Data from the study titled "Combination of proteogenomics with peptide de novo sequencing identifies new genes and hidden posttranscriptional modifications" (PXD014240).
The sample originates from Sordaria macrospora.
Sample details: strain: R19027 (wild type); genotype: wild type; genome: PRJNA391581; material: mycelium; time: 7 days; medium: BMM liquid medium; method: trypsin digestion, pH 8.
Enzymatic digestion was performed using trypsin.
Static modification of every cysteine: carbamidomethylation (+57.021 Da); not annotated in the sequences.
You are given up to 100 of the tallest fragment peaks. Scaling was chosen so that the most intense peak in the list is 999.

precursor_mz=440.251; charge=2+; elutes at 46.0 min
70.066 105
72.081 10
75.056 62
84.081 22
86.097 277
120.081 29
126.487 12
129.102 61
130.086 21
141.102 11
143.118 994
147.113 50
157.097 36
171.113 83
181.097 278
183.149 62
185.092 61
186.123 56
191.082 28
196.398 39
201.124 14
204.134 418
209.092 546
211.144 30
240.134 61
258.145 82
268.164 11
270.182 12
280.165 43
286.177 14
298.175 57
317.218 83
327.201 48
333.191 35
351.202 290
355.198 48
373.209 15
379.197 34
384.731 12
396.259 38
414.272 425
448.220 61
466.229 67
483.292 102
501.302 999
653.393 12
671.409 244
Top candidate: (-17.03)-QPGISPIGK 0.99
PTMs: cyclisation to pyroglutamate on the N-terminus | Formula: C40H66N10O12 | Calculated mass: 878.4862 Da | Bonds covered: 7 of 8 | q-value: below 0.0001 | Observed mass: 878.487 Da
Matched peaks: 70.07: P immonium, 84.08: K-NH3 immonium, 86.10: L/I immonium, 129.10: y1-H2O, 130.09: y1-NH3, 143.12: int(GI-CO), 147.11: y1, 157.10: int(SP-CO), 171.11: int(GI), 181.10: a2, 183.15: int(PI-CO), 185.09: int(SP), 186.12: y2-H2O, 191.08: b2-H2O, 201.12: int(IS), 204.13: y2, 209.09: b2, 211.14: int(PI), 240.13: int(GIS-H2O), 258.15: int(GIS), 268.16: int(PGI), 280.17: int(ISP-H2O), 298.18: int(ISP), 317.22: y3, 327.20: y7-H2O 2+, 351.20: a4, 355.20: int(PGIS), 379.20: b4, 384.73: y8 2+, 396.26: y4-H2O, 414.27: y4, 448.22: b5-H2O, 466.23: b5, 483.29: y5-H2O, 501.30: y5, 653.39: y7-H2O, 671.41: y7